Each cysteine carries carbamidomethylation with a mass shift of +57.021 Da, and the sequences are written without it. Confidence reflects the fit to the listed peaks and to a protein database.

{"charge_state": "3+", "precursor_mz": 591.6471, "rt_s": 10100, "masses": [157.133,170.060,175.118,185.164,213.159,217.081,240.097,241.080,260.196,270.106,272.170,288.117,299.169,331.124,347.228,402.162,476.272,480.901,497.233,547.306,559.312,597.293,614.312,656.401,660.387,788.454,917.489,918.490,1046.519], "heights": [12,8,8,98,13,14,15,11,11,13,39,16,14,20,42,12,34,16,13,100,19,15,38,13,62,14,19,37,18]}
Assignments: y2 (260.196); y3 (347.228); y4 (476.272); y5 (547.306); y6 (660.387); y7 (788.454); y8 (917.489); y9 (1046.519); b2 (213.159); b6 (614.312); b6-NH3 (597.293); a2 (185.164); int SE (217.081); int AES-H2O (270.106); int AES (288.117); int NAL (299.169); int SEN (331.124); int SENA (402.162)
Suggested sequence: LVSENALEEQLAESLK 0.99
Monoisotopic mass: 1771.9204 Da; Mass error: -0.5 ppm; Bonds covered: 10 of 15; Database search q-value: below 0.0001; Source protein: Translation initiation factor IF-2 (infB, Q9HV55); Location: 318-333; Observed mass: 1771.919 Da

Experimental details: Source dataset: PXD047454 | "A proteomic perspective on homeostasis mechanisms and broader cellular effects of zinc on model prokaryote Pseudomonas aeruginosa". This one is from Pseudomonas aeruginosa PAO1. Conditions of this sample: material: cells; medium: M9 minimal medium; time: 16 h (mid-log phase). Proteins were proteolysed with trypsin. Instrument: Q Exactive.